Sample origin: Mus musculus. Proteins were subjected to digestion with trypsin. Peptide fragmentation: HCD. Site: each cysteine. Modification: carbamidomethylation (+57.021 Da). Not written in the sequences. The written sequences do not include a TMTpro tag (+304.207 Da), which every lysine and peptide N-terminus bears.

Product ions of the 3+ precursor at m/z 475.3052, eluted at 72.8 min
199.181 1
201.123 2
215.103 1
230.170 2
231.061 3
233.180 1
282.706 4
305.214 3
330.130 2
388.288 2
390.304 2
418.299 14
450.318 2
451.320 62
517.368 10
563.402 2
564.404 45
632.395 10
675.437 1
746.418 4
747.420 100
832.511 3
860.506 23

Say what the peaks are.
451.32 is y1 +K, 564.40 is y2 +L, 282.71 is y2++, 418.30 is b1 +L, 517.37 is b2 +V, 632.40 is b3 +D, 747.42 is b4 +D, 860.51 is b5 +I, 390.30 is a1, 832.51 is a5, 215.10 is int(VD), 231.06 is int(DD), 330.13 is int(VDD), 305.21 is cleaved tag

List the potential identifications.
LVDDILK
Confidence: very high, 99%

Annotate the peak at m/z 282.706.
The peak at m/z 282.706 is the ion y2++, which here means the last 2 residues (LK), charge 2+.

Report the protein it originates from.
Ras-related protein Rab-12 (Rab12, P35283), residues 199 to 205.

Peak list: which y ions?
y1 and y2.